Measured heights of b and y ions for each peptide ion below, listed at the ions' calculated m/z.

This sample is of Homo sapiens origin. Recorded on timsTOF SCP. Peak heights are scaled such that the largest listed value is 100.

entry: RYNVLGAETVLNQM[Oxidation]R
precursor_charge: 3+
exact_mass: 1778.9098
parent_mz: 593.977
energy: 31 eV
mz_array: [339.174, 387.716, 434.215, 450.213, 452.238, 502.762, 533.283, 552.296, 564.256, 646.367, 677.340, 703.389, 774.426, 776.408, 877.456, 903.468, 1004.516, 1006.499, 1103.584]
intensity_array: [52, 100, 37, 46, 42, 52, 32, 50, 64, 38, 84, 32, 55, 41, 20, 30, 18, 32, 27]
annotation: ["y5^2+", "b7^2+", "b3", "y3", "b8^2+", "b9^2+", "b4", "b10^2+", "y4", "b5", "y5", "b6", "b7", "y6", "y7", "b8", "b9", "y8", "b10"]

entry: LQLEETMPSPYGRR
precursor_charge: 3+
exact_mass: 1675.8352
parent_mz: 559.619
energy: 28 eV
mz_array: [242.150, 355.234, 416.725, 484.277, 532.769, 597.290, 613.319, 661.812, 718.354, 782.383, 1322.616]
intensity_array: [36, 33, 49, 29, 63, 55, 34, 43, 100, 47, 4]
annotation: ["b2", "b3", "y7^2+", "b4", "y9^2+", "y10^2+", "b5", "y11^2+", "y12^2+", "y13^2+", "y11"]

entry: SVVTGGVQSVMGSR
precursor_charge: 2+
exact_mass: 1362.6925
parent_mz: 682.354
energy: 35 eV
mz_array: [262.151, 286.176, 319.172, 387.224, 444.245, 450.213, 501.267, 549.281, 600.335, 636.313, 728.394, 764.372, 815.426, 863.440, 914.494, 920.462, 977.483, 1045.535, 1078.531, 1177.599]
intensity_array: [16, 45, 58, 19, 15, 47, 16, 35, 28, 86, 32, 100, 18, 25, 13, 37, 60, 22, 84, 24]
annotation: ["y2", "b3", "y3", "b4", "b5", "y4", "b6", "y5", "b7", "y6", "b8", "y7", "b9", "y8", "b10", "y9", "y10", "b11", "y11", "y12"]

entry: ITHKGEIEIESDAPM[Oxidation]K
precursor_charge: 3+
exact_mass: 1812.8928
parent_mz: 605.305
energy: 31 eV
mz_array: [391.201, 480.293, 577.265, 619.325, 664.297, 666.357, 779.441, 793.340, 800.388, 834.401, 908.484]
intensity_array: [64, 42, 30, 100, 58, 36, 77, 53, 89, 65, 53]
annotation: ["y3", "b4", "y5", "b11^2+", "y6", "b6", "b7", "y7", "y14^2+", "b15^2+", "b8"]